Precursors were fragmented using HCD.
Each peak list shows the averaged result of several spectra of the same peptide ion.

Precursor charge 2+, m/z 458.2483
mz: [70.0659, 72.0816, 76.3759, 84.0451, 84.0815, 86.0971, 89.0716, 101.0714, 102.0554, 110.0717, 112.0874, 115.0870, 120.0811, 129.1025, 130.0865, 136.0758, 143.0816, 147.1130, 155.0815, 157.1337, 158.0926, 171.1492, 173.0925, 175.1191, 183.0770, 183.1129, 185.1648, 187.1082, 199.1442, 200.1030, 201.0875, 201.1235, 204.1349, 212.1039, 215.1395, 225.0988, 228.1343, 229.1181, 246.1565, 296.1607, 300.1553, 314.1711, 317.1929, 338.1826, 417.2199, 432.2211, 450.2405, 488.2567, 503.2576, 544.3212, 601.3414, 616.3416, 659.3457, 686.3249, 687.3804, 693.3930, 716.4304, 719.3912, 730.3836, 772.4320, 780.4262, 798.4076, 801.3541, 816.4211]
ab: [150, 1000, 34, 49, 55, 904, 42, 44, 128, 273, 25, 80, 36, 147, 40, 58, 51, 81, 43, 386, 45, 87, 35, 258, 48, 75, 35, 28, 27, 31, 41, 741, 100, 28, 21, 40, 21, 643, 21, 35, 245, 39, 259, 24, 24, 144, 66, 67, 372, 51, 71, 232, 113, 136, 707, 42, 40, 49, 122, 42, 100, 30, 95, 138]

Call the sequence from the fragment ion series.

From precursor m/z 458.2483 and charge 2+, the neutral mass comes to 914.482 Da.

y ladder from the C-terminus, baseline water + proton = 19.018:
y1 175.1191: +156.1013 = R
y2 246.1565: +71.0374 = A
y3 317.1929: +71.0364 = A
y4 432.2211: +115.0282 = D
y5 503.2576: +71.0365 = A
y6 616.3416: +113.0840 = L/I
y7 687.3804: +71.0388 = A
y8 816.4211: +129.0407 = tentatively E
Mass difference, last y ion to MH+: 99.07 = V

From a start of one proton (1.007), the b ions read from the N-terminal end:
b2 229.1181: +228.1108 = maybe D + L/I, or E + V, or M + P; order not shown
b3 300.1553: +71.0372 = A

Result: V[129.0407 Da]ALADAAR, incomplete where a mass is shown. Mass does not tell L from I, so L stands for either.

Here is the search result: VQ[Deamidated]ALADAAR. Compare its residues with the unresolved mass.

Q[Deamidated] weighs 129.043, for the gap of 129.0407.
The whole peptide comes to 914.482 Da, against 914.482 measured.

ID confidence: near certain
Identified fragments: imm V (72.0816), imm L/I (86.0971), a2 (201.1235), y7 (687.3804), b2 (229.1181), y5 (503.2576), y3 (317.1929), y1 (175.1191), b3 (300.1553), y6 (616.3416), y4 (432.2211), y8 (816.4211), int AA-28 (115.0870), int AA (143.0816), y1-17 (158.0926), int Q[Deamidated]A (201.0875), int Q[Deamidated]AL (314.1711), int Q[Deamidated]A-28 (173.0925), y8-18 (798.4076), imm R-17 (112.0874), y2 (246.1565)